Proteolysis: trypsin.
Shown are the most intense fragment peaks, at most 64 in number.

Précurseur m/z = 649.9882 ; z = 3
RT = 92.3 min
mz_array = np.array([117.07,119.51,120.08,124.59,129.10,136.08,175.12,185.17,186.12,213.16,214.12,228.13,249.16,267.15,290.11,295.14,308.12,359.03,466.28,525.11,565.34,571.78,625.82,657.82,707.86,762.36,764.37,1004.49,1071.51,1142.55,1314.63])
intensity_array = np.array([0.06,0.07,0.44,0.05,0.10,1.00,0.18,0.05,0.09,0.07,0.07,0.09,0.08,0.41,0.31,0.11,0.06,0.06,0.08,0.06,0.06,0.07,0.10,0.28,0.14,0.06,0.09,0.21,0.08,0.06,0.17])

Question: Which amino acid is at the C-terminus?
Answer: R (arginine).

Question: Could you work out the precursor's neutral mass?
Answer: Mass (neutral) 1946.943 Da, computed as (m/z − 1.00728) × 3.

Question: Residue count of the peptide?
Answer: Length: 17 residues.

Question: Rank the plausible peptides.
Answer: {"GSYLNVTAATM[Oxidation]EEVYKR": "99%"}

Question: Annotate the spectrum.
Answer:
a2 117.07
Y immonium 136.08
y1 175.12
int NV-CO 186.12
int NV 214.12
int LN 228.13
b3-H2O 290.11
b3 308.12
y3 466.28
y4 565.34
y9++ 571.78
y11-CH4SO++ 625.82
y11++ 657.82
y13++ 764.37
y8 1071.51
y9 1142.55
y11 1314.63

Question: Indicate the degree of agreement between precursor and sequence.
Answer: theoretical_mz=649.9875; error=+1.0 ppm.

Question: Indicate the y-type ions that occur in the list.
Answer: y1, y3, y4, y8, y9, y11 and y13.